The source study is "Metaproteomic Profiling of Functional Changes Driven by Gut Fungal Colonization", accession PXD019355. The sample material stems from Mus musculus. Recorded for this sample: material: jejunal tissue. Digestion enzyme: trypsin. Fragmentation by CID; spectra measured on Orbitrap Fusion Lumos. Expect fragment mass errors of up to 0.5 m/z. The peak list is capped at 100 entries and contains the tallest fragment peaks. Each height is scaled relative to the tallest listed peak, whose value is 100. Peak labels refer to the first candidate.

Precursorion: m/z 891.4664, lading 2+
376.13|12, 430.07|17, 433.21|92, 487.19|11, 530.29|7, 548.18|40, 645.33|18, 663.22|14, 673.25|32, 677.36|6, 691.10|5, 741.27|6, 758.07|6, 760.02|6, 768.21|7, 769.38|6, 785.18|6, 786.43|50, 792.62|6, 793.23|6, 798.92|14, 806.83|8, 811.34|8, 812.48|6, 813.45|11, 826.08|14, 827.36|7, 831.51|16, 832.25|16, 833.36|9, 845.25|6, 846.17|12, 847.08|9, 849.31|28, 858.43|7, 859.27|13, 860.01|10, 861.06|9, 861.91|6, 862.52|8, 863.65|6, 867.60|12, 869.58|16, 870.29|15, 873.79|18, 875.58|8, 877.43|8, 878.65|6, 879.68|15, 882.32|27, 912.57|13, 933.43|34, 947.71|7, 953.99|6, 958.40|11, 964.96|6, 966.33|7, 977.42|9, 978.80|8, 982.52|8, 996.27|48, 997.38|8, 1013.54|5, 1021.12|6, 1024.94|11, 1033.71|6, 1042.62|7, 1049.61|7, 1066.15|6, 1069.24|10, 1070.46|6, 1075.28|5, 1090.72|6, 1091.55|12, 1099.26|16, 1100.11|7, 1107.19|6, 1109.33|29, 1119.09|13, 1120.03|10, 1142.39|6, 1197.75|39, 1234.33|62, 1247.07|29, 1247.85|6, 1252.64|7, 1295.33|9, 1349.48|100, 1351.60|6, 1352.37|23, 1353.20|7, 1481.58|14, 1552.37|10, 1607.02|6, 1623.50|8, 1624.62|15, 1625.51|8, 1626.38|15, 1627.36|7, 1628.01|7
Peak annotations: [(376.13, "y1 +K[+229.1629]"), (433.21, "y2 +G"), (548.18, "y3 +D"), (663.22, "y4 +D"), (849.31, "y5 +W"), (996.27, "y6 +F"), (1109.33, "y7 +L"), (1295.33, "y8 +W"), (1352.37, "y9 +G"), (1481.58, "y10 +E"), (741.27, "y10(2+)"), (430.07, "b2 +[+229.1629]-AE"), (487.19, "b3 +G"), (673.25, "b4 +W"), (786.43, "b5 +L"), (933.43, "b6 +F"), (1234.33, "b8 +WD"), (1349.48, "b9 +D"), (530.29, "y3-H2O"), (832.25, "y5-NH3"), (768.21, "b5-H2O"), (645.33, "a4 or y4-H2O"), (882.32, "p-H2O(2+)"), (833.36, "y5-NH3+i"), (997.38, "y6+i"), (1353.20, "y9+i")]
Interpretation: [+229.1629]-AEGWLFWDDGK[+229.1629] (confident, 99%)
PTMs: a TMT 6/10/11-plex tag on the N-terminus and a TMT 6/10/11-plex tag on K11 | Elemental formula: C79[13C]8H122N16[15N]2O22 | Cleavages seen: 10 of 10 | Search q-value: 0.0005 | Source protein: Sucrase-isomaltase, intestinal (Mgam, A0A571BF69) | Location: 3509-3519 | Taxon: Mus musculus | Residues the ladder does not order: none